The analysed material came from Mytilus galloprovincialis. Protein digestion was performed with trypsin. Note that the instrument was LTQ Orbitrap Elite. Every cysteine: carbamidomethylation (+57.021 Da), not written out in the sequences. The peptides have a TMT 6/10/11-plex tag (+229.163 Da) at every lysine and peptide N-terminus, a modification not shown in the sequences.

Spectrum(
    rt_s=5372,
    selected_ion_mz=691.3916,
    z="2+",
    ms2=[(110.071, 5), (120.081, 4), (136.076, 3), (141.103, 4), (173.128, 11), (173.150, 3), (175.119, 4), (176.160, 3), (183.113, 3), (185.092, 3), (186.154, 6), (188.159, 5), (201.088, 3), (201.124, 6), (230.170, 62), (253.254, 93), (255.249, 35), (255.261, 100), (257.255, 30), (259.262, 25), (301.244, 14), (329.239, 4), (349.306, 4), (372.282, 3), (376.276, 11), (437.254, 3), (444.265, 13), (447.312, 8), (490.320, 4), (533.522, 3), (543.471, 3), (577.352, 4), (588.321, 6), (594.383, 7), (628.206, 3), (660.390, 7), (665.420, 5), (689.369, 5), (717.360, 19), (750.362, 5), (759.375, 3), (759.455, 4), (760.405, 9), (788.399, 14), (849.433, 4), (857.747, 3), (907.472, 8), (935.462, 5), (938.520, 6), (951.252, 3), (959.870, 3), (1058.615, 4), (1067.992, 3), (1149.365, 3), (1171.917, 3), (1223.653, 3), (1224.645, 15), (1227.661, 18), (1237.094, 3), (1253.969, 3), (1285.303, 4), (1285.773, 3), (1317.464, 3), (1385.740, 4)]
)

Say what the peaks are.
376.28,y1+
447.31,y2+
594.38,y3+
665.42,y4+
938.52,y7+
329.24,b1+
444.27,b2+
588.32,b4+
717.36,b5+
788.40,b6+
935.46,b7+
577.35,y3-NH3+
301.24,a1+
689.37,a5+
760.41,a6+
907.47,a7+
120.08,imm(F)
230.17,tag ion

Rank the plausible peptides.
VN[Deamidated]SGEAFAK
Conf.: almost certain, 99%

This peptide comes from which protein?
Peroxiredoxin-5 (MGAL_10B088510, A0A8B6GKK6), residues 54 to 62.

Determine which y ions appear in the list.
y1, y2, y3, y4 and y7.

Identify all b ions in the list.
b1, b2, b4, b5, b6 and b7.

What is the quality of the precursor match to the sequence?
With a calculated m/z of 691.3900, the error comes to +2.3 ppm.